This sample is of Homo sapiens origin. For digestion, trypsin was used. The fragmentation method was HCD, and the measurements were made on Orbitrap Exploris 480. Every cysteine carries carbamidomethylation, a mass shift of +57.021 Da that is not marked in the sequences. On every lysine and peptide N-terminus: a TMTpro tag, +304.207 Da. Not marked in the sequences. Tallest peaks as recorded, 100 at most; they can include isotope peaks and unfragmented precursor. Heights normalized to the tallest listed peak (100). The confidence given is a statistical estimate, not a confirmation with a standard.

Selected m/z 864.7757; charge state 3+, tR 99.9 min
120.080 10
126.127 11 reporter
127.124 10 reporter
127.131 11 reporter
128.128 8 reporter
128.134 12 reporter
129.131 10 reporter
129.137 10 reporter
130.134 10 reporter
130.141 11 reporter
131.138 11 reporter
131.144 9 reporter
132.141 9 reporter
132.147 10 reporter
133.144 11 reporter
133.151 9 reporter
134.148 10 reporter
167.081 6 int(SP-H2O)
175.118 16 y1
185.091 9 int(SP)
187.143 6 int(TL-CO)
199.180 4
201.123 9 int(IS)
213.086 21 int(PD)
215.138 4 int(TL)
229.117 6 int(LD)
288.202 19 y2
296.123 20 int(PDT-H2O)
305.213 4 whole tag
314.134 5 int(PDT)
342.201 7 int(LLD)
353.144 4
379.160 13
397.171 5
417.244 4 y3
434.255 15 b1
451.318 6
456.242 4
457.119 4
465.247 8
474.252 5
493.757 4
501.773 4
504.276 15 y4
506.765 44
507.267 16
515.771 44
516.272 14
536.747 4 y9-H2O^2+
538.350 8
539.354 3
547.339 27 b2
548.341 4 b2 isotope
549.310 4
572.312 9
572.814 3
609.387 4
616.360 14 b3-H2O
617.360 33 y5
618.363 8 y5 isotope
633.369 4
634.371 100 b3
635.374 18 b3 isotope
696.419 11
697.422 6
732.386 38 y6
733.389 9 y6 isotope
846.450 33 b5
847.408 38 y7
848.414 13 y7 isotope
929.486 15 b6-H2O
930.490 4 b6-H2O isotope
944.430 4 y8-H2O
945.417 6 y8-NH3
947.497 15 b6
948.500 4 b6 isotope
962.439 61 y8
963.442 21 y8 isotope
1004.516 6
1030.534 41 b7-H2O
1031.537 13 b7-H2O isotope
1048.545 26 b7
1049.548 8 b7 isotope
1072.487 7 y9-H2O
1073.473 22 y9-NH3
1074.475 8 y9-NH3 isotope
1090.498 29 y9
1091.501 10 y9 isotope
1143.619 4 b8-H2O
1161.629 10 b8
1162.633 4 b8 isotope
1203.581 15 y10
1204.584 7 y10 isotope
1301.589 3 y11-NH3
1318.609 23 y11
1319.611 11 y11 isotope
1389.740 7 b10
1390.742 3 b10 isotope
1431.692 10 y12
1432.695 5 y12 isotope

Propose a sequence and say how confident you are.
{"EISPDTTLLDLQN(deam)N(deam)DISELR": 0.99}

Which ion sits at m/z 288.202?
m/z 288.202 represents y2, namely the last 2 residues (LR), charge 1+.

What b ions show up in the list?
b1, b2, b3, b5, b6, b7, b8 and b10.